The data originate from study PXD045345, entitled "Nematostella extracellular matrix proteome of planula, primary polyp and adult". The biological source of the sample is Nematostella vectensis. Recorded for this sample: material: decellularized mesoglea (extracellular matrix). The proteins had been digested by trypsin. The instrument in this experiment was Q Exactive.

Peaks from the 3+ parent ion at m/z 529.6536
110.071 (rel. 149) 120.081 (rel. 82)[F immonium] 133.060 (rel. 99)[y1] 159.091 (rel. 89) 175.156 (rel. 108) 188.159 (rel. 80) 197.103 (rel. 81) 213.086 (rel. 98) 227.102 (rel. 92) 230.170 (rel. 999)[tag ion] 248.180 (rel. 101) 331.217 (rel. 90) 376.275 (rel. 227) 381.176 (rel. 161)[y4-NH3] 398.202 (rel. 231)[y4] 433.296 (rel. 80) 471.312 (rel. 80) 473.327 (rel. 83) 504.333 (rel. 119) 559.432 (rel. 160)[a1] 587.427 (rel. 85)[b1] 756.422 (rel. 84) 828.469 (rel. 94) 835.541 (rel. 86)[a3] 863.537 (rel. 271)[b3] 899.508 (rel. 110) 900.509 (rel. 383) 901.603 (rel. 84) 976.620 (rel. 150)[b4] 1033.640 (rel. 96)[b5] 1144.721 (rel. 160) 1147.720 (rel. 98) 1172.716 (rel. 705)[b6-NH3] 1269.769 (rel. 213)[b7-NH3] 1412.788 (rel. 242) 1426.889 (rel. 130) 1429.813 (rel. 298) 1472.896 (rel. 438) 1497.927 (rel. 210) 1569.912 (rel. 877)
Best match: [+229.1629]-K[+229.1629]FELGRPPAN
P(correct): 0.99
Formula: C67[13C]8H121N17[15N]2O18
Theoretical neutral mass: 1585.9346 Da
Matched intensity: 42%
Protein match: 40S ribosomal protein S8 (NEMVEDRAFT_v1g195152, A7T0C1)
Protein positions: 26-35
Species: Nematostella vectensis
Stretches of unproven order: F2-E3, P7-A9